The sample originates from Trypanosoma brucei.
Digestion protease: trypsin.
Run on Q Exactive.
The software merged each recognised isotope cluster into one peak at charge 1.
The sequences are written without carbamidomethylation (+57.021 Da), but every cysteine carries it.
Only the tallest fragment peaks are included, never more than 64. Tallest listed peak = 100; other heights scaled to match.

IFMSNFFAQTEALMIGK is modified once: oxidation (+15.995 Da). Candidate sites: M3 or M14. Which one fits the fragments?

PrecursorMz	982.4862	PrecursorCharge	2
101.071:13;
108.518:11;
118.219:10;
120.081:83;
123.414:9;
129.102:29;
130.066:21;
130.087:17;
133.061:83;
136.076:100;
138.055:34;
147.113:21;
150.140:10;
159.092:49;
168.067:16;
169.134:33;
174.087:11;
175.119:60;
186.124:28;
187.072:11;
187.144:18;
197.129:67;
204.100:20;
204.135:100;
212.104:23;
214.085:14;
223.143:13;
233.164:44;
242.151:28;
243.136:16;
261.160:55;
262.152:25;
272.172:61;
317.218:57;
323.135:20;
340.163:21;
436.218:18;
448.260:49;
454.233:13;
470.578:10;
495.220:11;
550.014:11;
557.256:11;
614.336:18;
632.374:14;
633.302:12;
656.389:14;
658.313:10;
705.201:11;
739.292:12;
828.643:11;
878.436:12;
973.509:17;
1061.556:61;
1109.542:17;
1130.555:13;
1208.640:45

The site that agrees with y4 at 448.260, y10 at 1061.556 and y11 at 1208.640 is M3 and not M14. The location is M3: IFM(ox)SNFFAQTEALMIGK.

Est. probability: 0.99
Labelled peaks:
y1	147.113
y2	204.135
y3	317.218
y4	448.260
y6	632.374
y10	1061.556
y11	1208.640
b2	261.160
b4	495.220
y1-H2O	129.102
y1-NH3	130.087
y2-H2O	186.124
y9-NH3	973.509
a2	233.164
imm. Q	101.071
imm. F	120.081